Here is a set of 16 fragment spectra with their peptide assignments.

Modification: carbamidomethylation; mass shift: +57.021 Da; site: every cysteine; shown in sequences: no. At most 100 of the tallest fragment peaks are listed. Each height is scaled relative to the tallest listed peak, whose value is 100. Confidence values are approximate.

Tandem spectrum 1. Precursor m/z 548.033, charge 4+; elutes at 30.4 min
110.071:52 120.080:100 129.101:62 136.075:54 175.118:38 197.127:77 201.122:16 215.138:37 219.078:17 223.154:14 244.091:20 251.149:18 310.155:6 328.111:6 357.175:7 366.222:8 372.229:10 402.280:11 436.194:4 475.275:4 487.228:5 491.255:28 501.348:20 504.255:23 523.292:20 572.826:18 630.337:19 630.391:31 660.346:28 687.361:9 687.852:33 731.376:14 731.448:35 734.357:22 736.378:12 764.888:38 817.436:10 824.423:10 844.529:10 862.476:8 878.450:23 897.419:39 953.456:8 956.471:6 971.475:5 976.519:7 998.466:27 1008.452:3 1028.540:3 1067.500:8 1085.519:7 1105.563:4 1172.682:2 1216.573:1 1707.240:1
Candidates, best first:
#1 EIEENSRLLENMTEVVRK, probability 0.99
Mods: none | Calculated mass: 2188.1158 Da
Interpreted peaks: y3 (402.280); y4 (501.348); y5 (630.391); y6²⁺ (366.222); y7 (862.476); y8 (976.519); y9 (1105.563); y17³⁺ (687.361); b8 (971.475); y1-H2O (129.101); b8-H2O (953.456); a2 (215.138)

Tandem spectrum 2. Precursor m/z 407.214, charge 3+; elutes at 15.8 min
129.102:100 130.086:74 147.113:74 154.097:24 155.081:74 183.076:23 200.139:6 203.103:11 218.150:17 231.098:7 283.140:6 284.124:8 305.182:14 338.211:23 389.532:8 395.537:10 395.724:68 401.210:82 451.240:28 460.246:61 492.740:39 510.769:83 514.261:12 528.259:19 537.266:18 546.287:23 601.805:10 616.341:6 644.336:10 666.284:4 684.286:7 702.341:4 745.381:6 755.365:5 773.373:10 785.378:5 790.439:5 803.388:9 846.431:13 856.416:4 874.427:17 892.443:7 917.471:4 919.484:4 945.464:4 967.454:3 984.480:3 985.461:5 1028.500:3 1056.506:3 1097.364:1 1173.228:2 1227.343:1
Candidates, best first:
#1 QATEDRLTSAK, probability 0.99
Mods: none | Calculated mass: 1218.6204 Da
Interpreted peaks: y1 (147.113); y2 (218.150); y3 (305.182); y6²⁺ (338.211); y7 (790.439); y7²⁺ (395.724); y8 (919.484); y8²⁺ (460.246); y9²⁺ (510.769); y10²⁺ (546.287); b10²⁺ (537.266); y1-H2O (129.102); y1-NH3 (130.086); y2-H2O (200.139); y8-H2O²⁺ (451.240); b2-NH3 (183.076); b3-H2O (283.140); b3-NH3 (284.124); b9-H2O (984.480); b9-NH3 (985.461); b9-H2O²⁺ (492.740); b10-H2O²⁺ (528.259); prec-H2O³⁺ (401.210); int. TE-CO (203.103); int. TE (231.098); int. EDRL (514.261)

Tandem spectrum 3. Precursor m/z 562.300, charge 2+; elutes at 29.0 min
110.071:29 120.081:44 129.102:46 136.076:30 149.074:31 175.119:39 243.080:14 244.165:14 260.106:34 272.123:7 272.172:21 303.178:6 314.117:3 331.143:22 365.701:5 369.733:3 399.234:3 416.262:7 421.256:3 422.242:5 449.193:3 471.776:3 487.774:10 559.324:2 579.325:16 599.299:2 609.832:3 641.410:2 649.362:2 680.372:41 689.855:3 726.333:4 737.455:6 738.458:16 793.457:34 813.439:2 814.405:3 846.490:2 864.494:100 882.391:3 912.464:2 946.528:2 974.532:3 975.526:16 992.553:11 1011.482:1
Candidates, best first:
#1 MQALTYLQR, probability 0.99
Mods: none | Calculated mass: 1122.5856 Da
Interpreted peaks: y1 (175.119); y2 (303.178); y3 (416.262); y4 (579.325); y5 (680.372); y6 (793.457); y7 (864.494); y8 (992.553); b2 (260.106); b3 (331.143); y3-NH3 (399.234); y7-H2O (846.490); y8-NH3 (975.526); y8-H2O²⁺ (487.774); b2-NH3 (243.080); b3-NH3 (314.117); Imm-Y (136.076)

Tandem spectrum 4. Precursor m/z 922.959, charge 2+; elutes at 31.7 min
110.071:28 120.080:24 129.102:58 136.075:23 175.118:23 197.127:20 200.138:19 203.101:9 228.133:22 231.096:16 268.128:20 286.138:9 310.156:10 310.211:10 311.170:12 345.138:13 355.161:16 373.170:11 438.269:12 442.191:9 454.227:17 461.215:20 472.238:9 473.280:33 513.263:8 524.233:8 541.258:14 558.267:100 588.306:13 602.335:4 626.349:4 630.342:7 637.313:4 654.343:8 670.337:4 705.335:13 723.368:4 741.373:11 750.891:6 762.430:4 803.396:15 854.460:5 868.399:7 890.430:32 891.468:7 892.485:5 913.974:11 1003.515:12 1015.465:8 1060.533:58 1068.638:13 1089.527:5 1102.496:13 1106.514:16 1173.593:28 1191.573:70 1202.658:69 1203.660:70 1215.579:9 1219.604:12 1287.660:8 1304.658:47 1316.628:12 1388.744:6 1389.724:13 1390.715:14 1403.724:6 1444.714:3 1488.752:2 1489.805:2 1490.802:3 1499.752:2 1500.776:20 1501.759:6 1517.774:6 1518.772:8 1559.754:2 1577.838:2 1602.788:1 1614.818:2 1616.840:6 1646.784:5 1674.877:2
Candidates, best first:
#1 VVSDKTLSFYFPPCGK, probability 0.99
Mods: only the fixed ones | Calculated mass: 1843.9179 Da
Interpreted peaks: y4 (461.215); y5 (558.267); y6 (705.335); y7 (868.399); y8 (1015.465); y9 (1102.496); y10 (1215.579); y11 (1316.628); y12 (1444.714); y13 (1559.754); y14 (1646.784); b6 (630.342); b11 (1287.660); y1-H2O (129.102); Imm-F (120.080); Imm-Y (136.075)

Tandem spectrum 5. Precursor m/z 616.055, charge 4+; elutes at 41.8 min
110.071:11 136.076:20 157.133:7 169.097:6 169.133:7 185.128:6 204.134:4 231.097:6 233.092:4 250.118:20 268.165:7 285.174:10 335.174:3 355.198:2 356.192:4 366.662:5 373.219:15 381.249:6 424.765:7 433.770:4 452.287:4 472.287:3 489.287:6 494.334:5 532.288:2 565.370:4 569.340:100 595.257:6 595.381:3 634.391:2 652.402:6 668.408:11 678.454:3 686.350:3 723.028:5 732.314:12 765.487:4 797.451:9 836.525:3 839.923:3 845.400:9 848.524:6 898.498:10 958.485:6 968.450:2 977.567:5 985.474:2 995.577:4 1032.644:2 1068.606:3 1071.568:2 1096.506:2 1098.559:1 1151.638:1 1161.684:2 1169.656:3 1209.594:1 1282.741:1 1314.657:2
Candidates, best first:
#1 NYQYTLHNIDQLLIHMEMGK, probability 0.90
Mods: none | Calculated mass: 2460.1930 Da
Interpreted peaks: y2 (204.134); y3 (335.174); y5 (595.257); y6 (732.314); y6²⁺ (366.662); y7 (845.400); y8 (958.485); y9 (1071.568); y11 (1314.657); y14²⁺ (839.923); a2 (250.118); Imm-H (110.071); Imm-Y (136.076)

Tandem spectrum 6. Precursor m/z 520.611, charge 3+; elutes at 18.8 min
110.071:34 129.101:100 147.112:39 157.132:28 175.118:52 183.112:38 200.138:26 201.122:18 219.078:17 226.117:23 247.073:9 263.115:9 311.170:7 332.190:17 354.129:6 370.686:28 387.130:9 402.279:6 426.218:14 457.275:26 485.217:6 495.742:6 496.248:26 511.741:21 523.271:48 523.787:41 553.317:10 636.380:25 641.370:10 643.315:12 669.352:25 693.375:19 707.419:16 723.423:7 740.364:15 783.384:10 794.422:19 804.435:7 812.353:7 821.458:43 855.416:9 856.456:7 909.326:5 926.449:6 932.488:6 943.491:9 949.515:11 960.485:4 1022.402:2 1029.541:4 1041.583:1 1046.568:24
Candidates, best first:
#1 QVTGQPQNASFVKR, probability 0.99
Mods: none | Calculated mass: 1558.8216 Da
Interpreted peaks: y1 (175.118); y3 (402.279); y5 (636.380); y6 (707.419); y7 (821.458); y8 (949.515); y9 (1046.568); y9²⁺ (523.787); y7-NH3 (804.435); y8-NH3 (932.488); y9-NH3 (1029.541); b3-H2O (311.170); b5-H2O (496.248); a2 (200.138)

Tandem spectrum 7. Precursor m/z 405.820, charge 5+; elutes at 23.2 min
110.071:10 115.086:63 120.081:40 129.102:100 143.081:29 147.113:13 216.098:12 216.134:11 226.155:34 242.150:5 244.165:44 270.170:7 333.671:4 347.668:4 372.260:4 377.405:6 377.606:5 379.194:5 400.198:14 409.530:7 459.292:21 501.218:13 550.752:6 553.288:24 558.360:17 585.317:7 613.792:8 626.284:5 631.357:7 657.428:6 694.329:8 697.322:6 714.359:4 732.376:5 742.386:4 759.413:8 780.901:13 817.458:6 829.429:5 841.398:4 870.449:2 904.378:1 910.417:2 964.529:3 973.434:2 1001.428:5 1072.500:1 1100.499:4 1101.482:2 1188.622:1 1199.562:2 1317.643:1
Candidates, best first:
#1 AAPKPPFQSHFCVVSKPK, probability 0.99
Mods: only the fixed ones | Calculated mass: 2024.0666 Da
Interpreted peaks: y1 (147.113); y2 (244.165); y3 (372.260); y4 (459.292); y5 (558.360); y6 (657.428); y7 (817.458); y8 (964.529); y10 (1188.622); y12²⁺ (732.376); y13²⁺ (780.901); y14²⁺ (829.429); y14³⁺ (553.288); y16⁵⁺ (377.405); b2 (143.081); y1-H2O (129.102); y2-H2O (226.155); a2 (115.086); int. QS (216.098); int. SK (216.134); int. PPFQSH (694.329); Imm-H (110.071); Imm-F (120.081); y16⁵⁺ 13C (377.606)

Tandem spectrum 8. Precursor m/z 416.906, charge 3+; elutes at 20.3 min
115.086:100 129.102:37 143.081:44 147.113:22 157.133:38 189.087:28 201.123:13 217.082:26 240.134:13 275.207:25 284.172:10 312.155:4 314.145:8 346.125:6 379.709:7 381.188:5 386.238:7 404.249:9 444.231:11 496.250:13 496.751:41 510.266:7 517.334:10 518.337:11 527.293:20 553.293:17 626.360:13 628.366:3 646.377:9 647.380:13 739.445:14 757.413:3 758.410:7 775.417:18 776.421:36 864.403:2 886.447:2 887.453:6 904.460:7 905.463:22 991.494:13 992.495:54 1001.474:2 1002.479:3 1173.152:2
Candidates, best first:
#1 QGQPVLVSGVHK, probability 0.90
Mods: none | Calculated mass: 1247.6986 Da
Interpreted peaks: y1 (147.113); y2 (284.172); y5 (527.293); y6 (626.360); y7 (739.445); b3 (314.145); b5 (510.266); y1-H2O (129.102)

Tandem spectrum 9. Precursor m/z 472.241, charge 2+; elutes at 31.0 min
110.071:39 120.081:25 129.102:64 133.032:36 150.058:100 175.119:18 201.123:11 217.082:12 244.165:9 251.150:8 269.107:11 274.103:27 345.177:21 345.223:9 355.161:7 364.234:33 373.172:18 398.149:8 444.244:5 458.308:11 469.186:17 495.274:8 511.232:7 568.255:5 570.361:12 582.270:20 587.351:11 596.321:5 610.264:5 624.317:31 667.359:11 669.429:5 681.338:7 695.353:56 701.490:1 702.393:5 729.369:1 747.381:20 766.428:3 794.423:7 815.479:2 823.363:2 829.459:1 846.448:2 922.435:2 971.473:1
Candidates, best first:
#1 ILHMEAVM, probability 0.98
Mods: none | Calculated mass: 942.4667 Da
Interpreted peaks: y1 (150.058); b3 (364.234); b4 (495.274); b5 (624.317); b6 (695.353); b7 (794.423); a5 (596.321); a6 (667.359); a7 (766.428); int. HME (398.149); int. HMEA (469.186); int. LHME (511.232); Imm-H (110.071)

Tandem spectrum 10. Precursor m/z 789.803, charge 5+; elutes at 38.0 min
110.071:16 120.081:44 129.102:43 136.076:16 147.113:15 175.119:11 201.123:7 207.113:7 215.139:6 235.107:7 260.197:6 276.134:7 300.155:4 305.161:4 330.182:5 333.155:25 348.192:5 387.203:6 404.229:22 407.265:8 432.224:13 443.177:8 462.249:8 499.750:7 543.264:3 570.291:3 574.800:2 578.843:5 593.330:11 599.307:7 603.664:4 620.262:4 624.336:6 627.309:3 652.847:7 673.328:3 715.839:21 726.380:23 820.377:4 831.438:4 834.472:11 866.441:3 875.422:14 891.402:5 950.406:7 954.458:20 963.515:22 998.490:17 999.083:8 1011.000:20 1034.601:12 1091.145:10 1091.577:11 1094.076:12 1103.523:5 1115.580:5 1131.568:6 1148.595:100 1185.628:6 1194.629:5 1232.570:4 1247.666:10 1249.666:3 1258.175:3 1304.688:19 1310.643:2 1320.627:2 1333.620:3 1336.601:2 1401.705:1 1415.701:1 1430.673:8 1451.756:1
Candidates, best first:
#1 KLADIIHHWNANRLDLFEISQPTEDLEFHGVMR, probability 0.90
Mods: none | Calculated mass: 3943.9792 Da
Interpreted peaks: y1 (175.119); y4 (462.249); y5 (599.307); y5²⁺ (300.155); y7 (875.422); y9 (1103.523); y10 (1232.570); y11 (1333.620); y12 (1430.673); y12²⁺ (715.839); b18²⁺ (1094.076); b21²⁺ (1258.175); y9-H2O²⁺ (543.264); b20-NH3²⁺ (1185.628); int. PTED (443.177); Imm-H (110.071); Imm-F (120.081)

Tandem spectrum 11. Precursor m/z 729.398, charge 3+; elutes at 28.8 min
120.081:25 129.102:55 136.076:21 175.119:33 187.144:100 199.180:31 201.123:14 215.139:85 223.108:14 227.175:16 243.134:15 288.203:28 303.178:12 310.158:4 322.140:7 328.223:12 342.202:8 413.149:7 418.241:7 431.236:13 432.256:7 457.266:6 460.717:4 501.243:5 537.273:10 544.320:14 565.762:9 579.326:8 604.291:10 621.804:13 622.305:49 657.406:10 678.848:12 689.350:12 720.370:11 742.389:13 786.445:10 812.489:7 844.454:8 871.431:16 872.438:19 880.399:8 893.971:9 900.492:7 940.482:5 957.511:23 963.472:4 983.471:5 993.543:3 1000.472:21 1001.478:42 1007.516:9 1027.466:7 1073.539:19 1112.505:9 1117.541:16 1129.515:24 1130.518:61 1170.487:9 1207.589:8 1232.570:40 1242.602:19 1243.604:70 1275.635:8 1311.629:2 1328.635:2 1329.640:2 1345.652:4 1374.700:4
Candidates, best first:
#1 SIAKADLIVTTPEKWDGVSR, probability 0.90
Mods: none | Calculated mass: 2185.1743 Da
Interpreted peaks: y1 (175.119); y4 (418.241); y9 (1073.539); y9²⁺ (537.273); y11 (1275.635); y12 (1374.700); y16²⁺ (893.971); y18²⁺ (993.543); b2 (201.123); b8 (812.489); y12-H2O²⁺ (678.848)

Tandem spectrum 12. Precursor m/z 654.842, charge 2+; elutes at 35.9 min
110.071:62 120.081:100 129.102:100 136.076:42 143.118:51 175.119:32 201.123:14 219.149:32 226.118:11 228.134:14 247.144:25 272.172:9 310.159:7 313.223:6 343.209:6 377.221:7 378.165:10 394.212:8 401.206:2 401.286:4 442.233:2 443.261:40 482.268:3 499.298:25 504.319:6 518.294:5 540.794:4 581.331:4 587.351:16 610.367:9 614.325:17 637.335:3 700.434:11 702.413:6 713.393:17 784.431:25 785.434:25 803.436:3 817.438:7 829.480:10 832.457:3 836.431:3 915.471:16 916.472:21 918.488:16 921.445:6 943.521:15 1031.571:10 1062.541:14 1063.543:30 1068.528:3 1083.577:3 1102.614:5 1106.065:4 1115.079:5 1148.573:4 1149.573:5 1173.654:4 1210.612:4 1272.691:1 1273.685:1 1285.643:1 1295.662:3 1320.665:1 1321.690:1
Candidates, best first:
#1 VFFMAVDGVAPR, probability 0.99
Mods: none | Calculated mass: 1307.6696 Da
Interpreted peaks: y1 (175.119); y2 (272.172); y3 (343.209); y5 (499.298); y6 (614.325); y7 (713.393); y8 (784.431); y9 (915.471); y10 (1062.541); b2 (247.144); b3 (394.212); y5-NH3 (482.268); a2 (219.149); int. GVA (228.134); Imm-F (120.081); y8 13C (785.434)

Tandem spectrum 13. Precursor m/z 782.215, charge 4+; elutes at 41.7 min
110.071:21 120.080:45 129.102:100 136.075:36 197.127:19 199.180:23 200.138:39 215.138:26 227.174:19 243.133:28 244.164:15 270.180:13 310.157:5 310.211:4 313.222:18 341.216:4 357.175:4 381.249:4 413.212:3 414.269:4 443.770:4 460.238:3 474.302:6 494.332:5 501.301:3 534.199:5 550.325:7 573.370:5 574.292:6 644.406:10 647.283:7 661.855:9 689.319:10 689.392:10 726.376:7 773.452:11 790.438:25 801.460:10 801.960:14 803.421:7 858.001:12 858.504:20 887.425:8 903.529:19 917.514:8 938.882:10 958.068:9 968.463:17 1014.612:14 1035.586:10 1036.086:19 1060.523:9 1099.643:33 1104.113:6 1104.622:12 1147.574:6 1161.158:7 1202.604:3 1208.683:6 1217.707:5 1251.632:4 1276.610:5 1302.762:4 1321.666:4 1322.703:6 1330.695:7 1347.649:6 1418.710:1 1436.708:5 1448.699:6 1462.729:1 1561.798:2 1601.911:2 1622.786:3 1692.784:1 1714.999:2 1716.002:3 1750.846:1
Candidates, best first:
#1 AKLPLGLLLHPFRDLTQLPVITSNTIVR, probability 0.90
Mods: none | Calculated mass: 3124.8489 Da
Interpreted peaks: y6 (689.392); y7 (790.438); y8 (903.529); y10 (1099.643); y10²⁺ (550.325); y18²⁺ (1035.586); y19²⁺ (1104.113); b2 (200.138); b3 (313.222); y21-NH3²⁺ (1208.683); b4-NH3²⁺ (197.127); int. LPV (310.211); int. LPLG (381.249); int. PLGLL (494.332); Imm-H (110.071); Imm-F (120.080); y18²⁺ 13C (1036.086); y19²⁺ 13C (1104.622)

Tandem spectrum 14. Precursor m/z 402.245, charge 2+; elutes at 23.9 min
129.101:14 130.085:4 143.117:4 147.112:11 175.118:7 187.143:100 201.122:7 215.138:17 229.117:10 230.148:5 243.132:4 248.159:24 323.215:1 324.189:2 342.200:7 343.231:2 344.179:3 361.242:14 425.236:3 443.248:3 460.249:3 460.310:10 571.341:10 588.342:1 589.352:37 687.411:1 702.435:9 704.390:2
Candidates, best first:
#1 TLEVLTK, probability 0.99
Mods: none | Calculated mass: 802.4800 Da
Interpreted peaks: y1 (147.112); y2 (248.159); y3 (361.242); y4 (460.310); y5 (589.352); y6 (702.435); b2 (215.138); b3 (344.179); b4 (443.248); y1-H2O (129.101); y1-NH3 (130.085); y2-H2O (230.148); y3-H2O (343.231); y5-H2O (571.341); b4-H2O (425.236); a2 (187.143); int. EV-CO (201.122); int. EV (229.117); int. LE (243.132); int. LEV-H2O (324.189); int. LEV (342.200)

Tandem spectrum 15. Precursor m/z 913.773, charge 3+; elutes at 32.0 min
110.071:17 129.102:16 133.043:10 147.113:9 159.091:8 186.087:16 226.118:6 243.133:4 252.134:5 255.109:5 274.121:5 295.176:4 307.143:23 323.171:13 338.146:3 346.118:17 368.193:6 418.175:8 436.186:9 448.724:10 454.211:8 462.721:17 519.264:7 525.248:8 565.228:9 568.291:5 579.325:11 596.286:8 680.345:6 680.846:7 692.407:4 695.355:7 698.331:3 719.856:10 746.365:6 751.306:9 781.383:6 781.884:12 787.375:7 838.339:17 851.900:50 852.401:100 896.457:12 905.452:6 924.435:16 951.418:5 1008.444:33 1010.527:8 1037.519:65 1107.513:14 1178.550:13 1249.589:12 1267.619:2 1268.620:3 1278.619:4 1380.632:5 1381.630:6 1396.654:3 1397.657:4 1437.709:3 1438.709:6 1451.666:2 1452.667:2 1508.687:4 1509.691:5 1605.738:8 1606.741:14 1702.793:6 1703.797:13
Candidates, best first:
#1 GQCIKEAHLPPGAMAAVGLSWEECK, probability 0.99
Mods: only the fixed ones | Calculated mass: 2738.2979 Da
Interpreted peaks: y1 (147.113); y2 (307.143); y3 (436.186); y4 (565.228); y5 (751.306); y6 (838.339); y7 (951.418); y8 (1008.444); y9 (1107.513); y10 (1178.550); y11 (1249.589); y12 (1380.632); y13 (1451.666); y14 (1508.687); y15 (1605.738); y16 (1702.793); y16²⁺ (851.900); b2 (186.087); b3 (346.118); b7 (787.375); b8 (924.435); b8²⁺ (462.721); b9 (1037.519); b9²⁺ (519.264); b13²⁺ (680.345); b15²⁺ (781.383); y1-H2O (129.102); y3-H2O (418.175); y23-H2O²⁺ (1268.620); b6-H2O (698.331); b8-NH3²⁺ (454.211); int. PGA (226.118); int. PPG (252.134); int. CI (274.121); int. PPGA (323.171); int. EAH (338.146); int. PPGAMA (525.248); Imm-H (110.071); Imm-C(cam) (133.043); Imm-W (159.091); b13²⁺ 13C (680.846); b15²⁺ 13C (781.884); y16²⁺ 13C (852.401); y12 13C (1381.630); y13 13C (1452.667); y14 13C (1509.691); y15 13C (1606.741)

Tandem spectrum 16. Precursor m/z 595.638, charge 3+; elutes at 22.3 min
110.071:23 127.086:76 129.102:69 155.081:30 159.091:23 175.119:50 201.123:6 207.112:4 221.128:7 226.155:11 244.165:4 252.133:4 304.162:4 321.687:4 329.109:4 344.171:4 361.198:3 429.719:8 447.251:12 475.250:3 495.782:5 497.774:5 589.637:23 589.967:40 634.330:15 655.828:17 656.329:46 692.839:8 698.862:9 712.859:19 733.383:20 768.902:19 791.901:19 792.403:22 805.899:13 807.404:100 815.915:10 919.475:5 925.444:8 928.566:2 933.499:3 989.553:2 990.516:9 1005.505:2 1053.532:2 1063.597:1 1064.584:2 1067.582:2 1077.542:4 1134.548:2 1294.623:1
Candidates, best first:
#1 GPPLRSEREEVSSWR, probability 0.90
Mods: none | Calculated mass: 1783.8965 Da
Interpreted peaks: y1 (175.119); y2 (361.198); y5 (634.330); y13²⁺ (815.915); b2 (155.081); b3 (252.133); b8²⁺ (447.251); b13²⁺ (712.859); b14²⁺ (805.899); y2-NH3 (344.171); y13-NH3²⁺ (807.404); b9-NH3 (1005.505); b10-NH3 (1134.548); a2 (127.086); prec-H2O³⁺ (589.637); prec-NH3³⁺ (589.967); Imm-W (159.091)

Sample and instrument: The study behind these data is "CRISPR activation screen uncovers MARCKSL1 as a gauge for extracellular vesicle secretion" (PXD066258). Sample from Homo sapiens. The protease used was trypsin. Fragmentation was done with HCD.